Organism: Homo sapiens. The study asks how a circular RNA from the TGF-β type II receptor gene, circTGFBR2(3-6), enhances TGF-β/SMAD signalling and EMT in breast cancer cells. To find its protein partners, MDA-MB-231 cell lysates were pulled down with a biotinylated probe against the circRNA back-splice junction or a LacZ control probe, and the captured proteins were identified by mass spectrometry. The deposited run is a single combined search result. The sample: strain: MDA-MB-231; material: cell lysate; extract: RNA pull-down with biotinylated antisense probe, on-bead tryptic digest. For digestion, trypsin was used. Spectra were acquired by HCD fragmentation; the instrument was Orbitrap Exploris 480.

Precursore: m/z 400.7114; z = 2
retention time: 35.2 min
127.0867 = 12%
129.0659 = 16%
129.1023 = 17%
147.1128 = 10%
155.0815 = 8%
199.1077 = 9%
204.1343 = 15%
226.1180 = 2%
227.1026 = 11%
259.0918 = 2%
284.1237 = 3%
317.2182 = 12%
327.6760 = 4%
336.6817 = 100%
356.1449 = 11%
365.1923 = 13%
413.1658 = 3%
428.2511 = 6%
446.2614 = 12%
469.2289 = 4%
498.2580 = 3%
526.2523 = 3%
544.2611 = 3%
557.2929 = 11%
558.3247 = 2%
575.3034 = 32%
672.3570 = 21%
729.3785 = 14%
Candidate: AGPEELGK, probability 0.99
Matched intensity: 98% | Organism: Homo sapiens | Observed mass: 799.408 Da | Stretches of unproven order: none
Identified fragments: 127.0867 int(GP-CO) | 129.0659 b2 | 129.1023 y1-H2O | 147.1128 y1 | 155.0815 int(GP) | 199.1077 int(PE-CO) | 204.1343 y2 | 226.1180 b3 | 227.1026 int(PE) | 259.0918 int(EE) | 284.1237 int(GPE) | 317.2182 y3 | 327.6760 y6-H2O²⁺ | 336.6817 y6²⁺ | 356.1449 int(PEE) | 365.1923 y7²⁺ | 413.1658 int(GPEE) | 428.2511 y4-H2O | 446.2614 y4 | 469.2289 int(PEEL) | 526.2523 int(PEELG) | 557.2929 y5-H2O | 575.3034 y5 | 672.3570 y6 | 729.3785 y7